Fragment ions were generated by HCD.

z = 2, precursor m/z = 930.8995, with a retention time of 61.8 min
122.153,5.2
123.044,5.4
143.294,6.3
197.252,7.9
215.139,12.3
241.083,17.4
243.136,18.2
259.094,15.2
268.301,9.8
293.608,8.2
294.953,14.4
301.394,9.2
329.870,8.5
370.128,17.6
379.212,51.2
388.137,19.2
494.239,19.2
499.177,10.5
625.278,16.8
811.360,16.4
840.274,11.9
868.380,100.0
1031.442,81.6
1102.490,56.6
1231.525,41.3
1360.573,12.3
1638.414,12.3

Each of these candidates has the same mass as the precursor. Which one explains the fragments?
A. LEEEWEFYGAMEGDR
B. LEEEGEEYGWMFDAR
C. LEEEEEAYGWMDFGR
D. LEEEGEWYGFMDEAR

LEEEEEAYGWMDFGR (C). Matched b and y ion counts: 2 for A, 2 for B, 10 for C and 2 for D.

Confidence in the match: confident
Ions assigned: 215.139 -> a2, 241.083 -> EE-H2O internal, 243.136 -> b2, 259.094 -> EE internal, 370.128 -> EEE-H2O internal, 379.212 -> y3, 388.137 -> EEE internal, 494.239 -> y4, 625.278 -> y5, 811.360 -> y6, 868.380 -> y7, 1031.442 -> y8, 1102.490 -> y9, 1231.525 -> y10, 1360.573 -> y11